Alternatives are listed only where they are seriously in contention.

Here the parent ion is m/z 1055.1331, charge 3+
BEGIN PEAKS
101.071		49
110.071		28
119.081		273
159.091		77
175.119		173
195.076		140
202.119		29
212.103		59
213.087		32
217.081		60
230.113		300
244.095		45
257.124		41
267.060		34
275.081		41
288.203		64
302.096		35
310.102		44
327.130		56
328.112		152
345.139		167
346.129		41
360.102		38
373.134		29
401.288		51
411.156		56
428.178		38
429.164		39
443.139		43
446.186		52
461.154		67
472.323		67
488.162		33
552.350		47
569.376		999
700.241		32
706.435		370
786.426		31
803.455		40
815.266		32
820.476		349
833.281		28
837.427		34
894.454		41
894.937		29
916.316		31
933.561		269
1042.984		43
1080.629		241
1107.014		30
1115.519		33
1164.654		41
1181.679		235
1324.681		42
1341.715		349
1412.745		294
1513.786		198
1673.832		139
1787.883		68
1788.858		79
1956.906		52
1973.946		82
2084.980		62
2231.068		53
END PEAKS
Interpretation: TQDTEDDEGAQWNC(cam)TAC(cam)TFLNHPALIR (firm)
PTMs: carbamidomethylation on C14 and carbamidomethylation on C17
Formula: C132H199N39O48S2
Calculated mass: 3162.3771 Da
Matched intensity: 85%
Cleavages seen: 20 of 26
Measured neutral mass: 3162.377 Da
Order not shown by the fragments: T1-Q2, E5-E8, G9-Q11
Interpreted peaks:
m/z 569.376: y5+
m/z 706.435: y6+
m/z 820.476: y7+
m/z 1341.715: y11+
m/z 230.113: b2+
m/z 1412.745: y12+
m/z 933.561: y8+
m/z 1080.629: y9+
m/z 1181.679: y10+
m/z 1513.786: y13+
m/z 175.119: y1+
m/z 345.139: b3+
m/z 328.112: b3-NH3+
m/z 1673.832: y14+
m/z 1973.946: y16+
m/z 159.091: immonium W
m/z 1787.883: y15+
m/z 472.323: y4+
m/z 461.154: int DTED
m/z 288.203: y2+
m/z 2084.980: y17-NH3+
m/z 217.081: int DT
m/z 212.103: b2-H2O+
m/z 327.130: b3-H2O+
m/z 1956.906: y16-NH3+
m/z 446.186: b4+
m/z 401.288: y3+
m/z 101.071: immonium Q
m/z 552.350: y5-NH3+
m/z 244.095: int QD
m/z 1042.984: y17-NH3++
m/z 1324.681: y11-NH3+
m/z 257.124: int GAQ
m/z 275.081: int NC(cam)
m/z 1164.654: y10-NH3+
m/z 803.455: y7-NH3+
m/z 429.164: b4-NH3+
m/z 428.178: b4-H2O+
m/z 360.102: int EDD
m/z 302.096: int DEG
m/z 1115.519: y19++
m/z 213.087: b2-NH3+
m/z 916.316: b8-H2O+
m/z 1107.014: y19-NH3++
m/z 202.119: a2+
m/z 373.134: int DEGA
m/z 110.071: immonium H

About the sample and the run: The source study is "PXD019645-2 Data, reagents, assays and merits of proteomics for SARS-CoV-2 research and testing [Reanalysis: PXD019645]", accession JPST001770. Proteins were proteolysed with trypsin. Spectrometer: Orbitrap Fusion Lumos.